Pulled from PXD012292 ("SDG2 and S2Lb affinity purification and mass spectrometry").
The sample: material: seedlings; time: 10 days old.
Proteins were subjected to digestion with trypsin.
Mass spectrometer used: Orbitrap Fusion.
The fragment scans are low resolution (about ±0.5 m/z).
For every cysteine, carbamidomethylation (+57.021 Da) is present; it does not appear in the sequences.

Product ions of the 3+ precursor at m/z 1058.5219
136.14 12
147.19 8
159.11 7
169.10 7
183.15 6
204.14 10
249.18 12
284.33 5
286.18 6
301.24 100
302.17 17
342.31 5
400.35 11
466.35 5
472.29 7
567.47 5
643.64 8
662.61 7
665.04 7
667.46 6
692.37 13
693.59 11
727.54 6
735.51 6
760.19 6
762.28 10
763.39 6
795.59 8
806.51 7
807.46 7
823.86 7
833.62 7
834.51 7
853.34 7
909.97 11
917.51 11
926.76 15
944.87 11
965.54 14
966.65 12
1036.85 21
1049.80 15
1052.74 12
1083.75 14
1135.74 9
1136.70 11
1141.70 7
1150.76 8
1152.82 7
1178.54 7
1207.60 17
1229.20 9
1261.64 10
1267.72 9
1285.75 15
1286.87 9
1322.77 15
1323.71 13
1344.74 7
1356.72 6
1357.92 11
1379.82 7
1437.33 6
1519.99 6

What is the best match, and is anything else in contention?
{"GPIENLFDHLADPVANNAW[Oxidation]SYATNFVPGK": "90%"}

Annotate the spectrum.
Imm-Y 136.14; y1 147.19; y2 204.14; y3-17 284.33; y3 301.24; y4 400.35; y11(2+) 643.64; b14(2+) 760.19; b15(2+) 795.59; y8 833.62; y17-18(2+) 917.51; y17(2+) or y25(3+) 926.76; b18(2+) 944.87; precursor-18(3+) 1052.74; y10 1083.75; y21-18(2+) 1135.74; b10 1136.70; b11 1207.60; y11-18 1267.72; y11 1285.75; y11 iso1 1286.87; b12 1322.77; b12 iso1 1323.71; y12 1356.72; b26(2+) 1437.33